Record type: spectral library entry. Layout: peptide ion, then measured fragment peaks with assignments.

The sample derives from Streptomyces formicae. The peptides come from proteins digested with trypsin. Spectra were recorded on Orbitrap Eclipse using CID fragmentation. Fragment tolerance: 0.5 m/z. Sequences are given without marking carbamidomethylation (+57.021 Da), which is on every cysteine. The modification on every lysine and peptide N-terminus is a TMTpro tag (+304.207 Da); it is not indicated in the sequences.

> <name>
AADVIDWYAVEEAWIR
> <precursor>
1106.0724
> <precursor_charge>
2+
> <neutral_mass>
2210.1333
mz	abundance [%]	assignment
376.24	4	b1
447.16	3	b2
545.35	4	y4
546.37	2	y4 isotope
562.26	20	b3
563.34	5	b3 isotope
632.35	3
661.41	8	b4
662.35	3	b4 isotope
674.38	5	y5
675.33	2	y5 isotope
774.41	7	b5
775.41	4	b5 isotope
803.42	3	y6
804.30	4
889.48	28	b6
890.48	17	b6 isotope
891.46	2
902.44	3	y7
903.48	3
973.47	6	y8
974.47	6
1045.90	2
1047.55	2	a7
1056.68	3
1062.51	8
1066.11	3
1071.53	6
1071.91	100
1075.60	5	b7
1076.57	5
1088.53	8
1136.53	4	y9
1137.54	6
1238.54	4	b8
1239.62	6
1309.68	5	b9
1310.61	7
1322.63	21	y10
1323.62	42
1324.06	2
1324.65	10
1408.81	2	b10
1409.66	4
1437.70	6	y11
1438.67	18
1439.65	5
1537.70	2	b11
1538.70	4
1550.73	3	y12
1551.72	13
1552.78	5
1649.79	6	y13
1650.80	24
1651.74	8
1666.89	2	b12
1667.83	5
1738.85	3
1764.80	2	y14
1765.81	6
1766.73	3
1836.81	11
1837.77	4
1982.88	3
Certainty: firm, 99%

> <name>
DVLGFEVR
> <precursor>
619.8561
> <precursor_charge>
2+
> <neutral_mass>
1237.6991
mz	abundance [%]	assignment
175.06	2	y1
230.11	2
257.03	3	y2-NH3
273.76	2
274.13	46	y2
275.23	2
323.31	2
345.20	1
403.27	1
419.15	2
420.21	32	b1
451.31	3
483.22	2
519.33	9	b2
533.24	1
550.36	3	y4
570.65	2
574.91	1
589.44	2
592.59	2
597.85	1
598.29	2
598.92	4
602.29	1
603.24	2
604.51	1
607.32	3	y5
610.78	8	p-H2O++
611.21	3
632.41	7	b3
654.70	3
689.36	10	b4
704.42	2
720.23	2
720.54	3
808.42	2
819.10	2
819.45	43	y7
820.23	4
820.64	4
836.44	11	b5
934.41	2
934.75	1
937.56	4	a6
965.11	5
965.56	100	b6
966.44	11	b6 isotope
1007.51	2
1009.55	7
1064.54	16	b7
1065.59	4	b7 isotope
1066.46	1
1078.57	19
1079.55	12
1080.50	18
1081.50	33
1082.55	31
1083.55	57
1084.59	34
1085.58	6
1108.54	1
1109.52	3
1111.60	3
1112.50	1
Certainty: firm, 99%